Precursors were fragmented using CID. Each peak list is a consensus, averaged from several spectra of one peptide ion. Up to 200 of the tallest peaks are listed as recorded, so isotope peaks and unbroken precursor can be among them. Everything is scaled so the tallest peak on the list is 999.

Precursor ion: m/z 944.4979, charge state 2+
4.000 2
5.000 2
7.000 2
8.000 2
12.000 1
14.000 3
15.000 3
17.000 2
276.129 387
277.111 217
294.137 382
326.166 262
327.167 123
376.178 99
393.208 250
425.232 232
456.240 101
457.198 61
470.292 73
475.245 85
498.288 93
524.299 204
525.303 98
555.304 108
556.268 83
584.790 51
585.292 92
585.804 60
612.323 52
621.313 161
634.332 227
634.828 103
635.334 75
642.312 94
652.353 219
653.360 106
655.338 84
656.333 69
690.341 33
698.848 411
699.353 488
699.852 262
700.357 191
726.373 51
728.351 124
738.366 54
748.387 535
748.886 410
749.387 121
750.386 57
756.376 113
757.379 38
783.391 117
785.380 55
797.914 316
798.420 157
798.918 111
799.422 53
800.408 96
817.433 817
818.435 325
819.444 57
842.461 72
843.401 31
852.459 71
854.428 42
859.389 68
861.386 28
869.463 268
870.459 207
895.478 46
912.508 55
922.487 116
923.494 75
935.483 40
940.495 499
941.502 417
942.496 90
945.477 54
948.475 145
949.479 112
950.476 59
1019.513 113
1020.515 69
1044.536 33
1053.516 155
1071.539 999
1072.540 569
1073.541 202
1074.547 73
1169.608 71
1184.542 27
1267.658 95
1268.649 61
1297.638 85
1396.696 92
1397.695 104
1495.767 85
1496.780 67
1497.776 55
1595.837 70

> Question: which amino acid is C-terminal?
Phenylalanine (F).

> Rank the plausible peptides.
LVDGLGGSGLAMPVEVVQF
Confidence in the match: very strong
Other contenders: n/a

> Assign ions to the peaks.
294.137 = y2, 393.208 = y3, 621.313 = y5, 817.433 = y7, 948.475 = y8, 1019.513 = y9, 498.288 = b5, 555.304 = b6, 612.323 = b7, 699.353 = b8, 756.376 = b9, 869.463 = b10, 940.495 = b11, 1071.539 = b12, 1267.658 = b14, 1396.696 = b15, 1495.767 = b16, 276.129 = y2-H2O, 277.111 = y2-NH3, 376.178 = y3-NH3, 475.245 = y4-NH3, 800.408 = y7-NH3, 738.366 = b9-H2O, 922.487 = b11-H2O, 1053.516 = b12-H2O, 470.292 = a5, 912.508 = a11, 935.483 = precursor-H2O++, 326.166 = int(PVE), 425.232 = int(PVEV), 456.240 = int(EVVQ), 524.299 = int(PVEVV), 652.353 = int(PVEVVQ), 327.167 = int(PVE) iso1, 525.303 = int(PVEVV) iso1, 653.360 = int(PVEVVQ) iso1, 700.357 = b8 iso1, 757.379 = b9 iso1, 818.435 = y7 iso1, 819.444 = y7 iso2, 870.459 = b10 iso1, 923.494 = b11-H2O iso1, 941.502 = b11 iso1, 942.496 = b11 iso2, 949.479 = y8 iso1, 950.476 = y8 iso2, 1020.515 = y9 iso1, 1072.540 = b12 iso1, 1073.541 = b12 iso2, 1074.547 = b12 iso3, 1268.649 = b14 iso1, 1397.695 = b15 iso1, 1496.780 = b16 iso1, 1497.776 = b16 iso2